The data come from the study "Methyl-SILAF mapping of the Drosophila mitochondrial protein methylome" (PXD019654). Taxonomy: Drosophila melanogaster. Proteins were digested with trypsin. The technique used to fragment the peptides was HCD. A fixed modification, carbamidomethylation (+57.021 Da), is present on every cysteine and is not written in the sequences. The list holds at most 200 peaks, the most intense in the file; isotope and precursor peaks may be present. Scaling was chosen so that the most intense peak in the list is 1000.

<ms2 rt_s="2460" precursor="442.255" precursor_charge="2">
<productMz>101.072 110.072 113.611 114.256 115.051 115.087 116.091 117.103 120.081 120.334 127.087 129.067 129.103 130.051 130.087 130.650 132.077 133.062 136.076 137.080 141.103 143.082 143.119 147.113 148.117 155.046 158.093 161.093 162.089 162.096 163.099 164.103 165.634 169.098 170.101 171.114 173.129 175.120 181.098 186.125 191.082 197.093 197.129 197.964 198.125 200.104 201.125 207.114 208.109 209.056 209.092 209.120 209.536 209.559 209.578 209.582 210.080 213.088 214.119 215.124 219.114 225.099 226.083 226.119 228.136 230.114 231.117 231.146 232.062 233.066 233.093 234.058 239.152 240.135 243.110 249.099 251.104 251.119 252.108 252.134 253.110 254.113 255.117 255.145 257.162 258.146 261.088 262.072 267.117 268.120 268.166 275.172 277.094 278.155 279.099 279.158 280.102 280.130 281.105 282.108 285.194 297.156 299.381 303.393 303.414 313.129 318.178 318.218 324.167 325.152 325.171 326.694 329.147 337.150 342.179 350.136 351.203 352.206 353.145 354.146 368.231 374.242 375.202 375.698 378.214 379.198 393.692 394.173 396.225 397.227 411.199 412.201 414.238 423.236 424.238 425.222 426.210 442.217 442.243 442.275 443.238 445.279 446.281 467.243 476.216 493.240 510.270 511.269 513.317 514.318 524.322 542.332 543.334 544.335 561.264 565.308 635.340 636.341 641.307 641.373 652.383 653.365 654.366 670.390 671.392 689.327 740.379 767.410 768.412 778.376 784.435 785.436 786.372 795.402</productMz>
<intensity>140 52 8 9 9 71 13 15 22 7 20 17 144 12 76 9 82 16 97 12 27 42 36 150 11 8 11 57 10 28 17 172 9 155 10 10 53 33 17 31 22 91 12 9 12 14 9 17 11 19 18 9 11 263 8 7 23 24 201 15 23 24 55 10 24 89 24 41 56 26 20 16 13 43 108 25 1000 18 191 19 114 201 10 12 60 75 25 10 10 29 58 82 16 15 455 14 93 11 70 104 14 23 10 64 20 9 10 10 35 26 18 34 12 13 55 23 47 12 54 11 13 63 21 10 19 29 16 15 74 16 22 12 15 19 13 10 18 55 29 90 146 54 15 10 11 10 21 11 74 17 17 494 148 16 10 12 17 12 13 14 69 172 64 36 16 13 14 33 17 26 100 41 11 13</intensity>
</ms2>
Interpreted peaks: 101.072 = immonium Q; 129.103 = y1-H2O; 130.087 = y1-NH3; 147.113 = y1; 148.117 = y1 iso1; 186.125 = a2; 197.093 = b2-NH3; 214.119 = b2; 215.124 = b2 iso1; 257.162 = y2-H2O; 258.146 = y2-NH3; 268.166 = int(PAV); 275.172 = y2; 297.156 = int(QPA); 324.167 = b3-H2O; 325.152 = b3-NH3; 342.179 = b3; 374.242 = y3; 396.225 = int(QPAV); 397.227 = int(QPAV) iso1; 411.199 = int(NQPA); 412.201 = int(NQPA) iso1; 445.279 = y4; 446.281 = y4 iso1; 493.240 = b5-NH3; 510.270 = b5; 511.269 = b5 iso1; 542.332 = y5; 543.334 = y5 iso1; 544.335 = y5 iso2; 653.365 = y6-NH3; 654.366 = y6-NH3 iso1; 670.390 = y6; 671.392 = y6 iso1; 767.410 = y7-NH3; 768.412 = y7-NH3 iso1; 784.435 = y7; 785.436 = y7 iso1
Rank 1: VNQPAVQK (99%)
Calculated mass: 882.4923 Da | Cleavages seen: 7 of 7 | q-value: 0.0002 | From protein: Enoyl-CoA delta isomerase 1, mitochondrial (Dmel\CG4598, Q9VL68) | Location: 258-265 | Peptide ends: one end was not made by the enzyme | Residues whose order the peaks leave open: none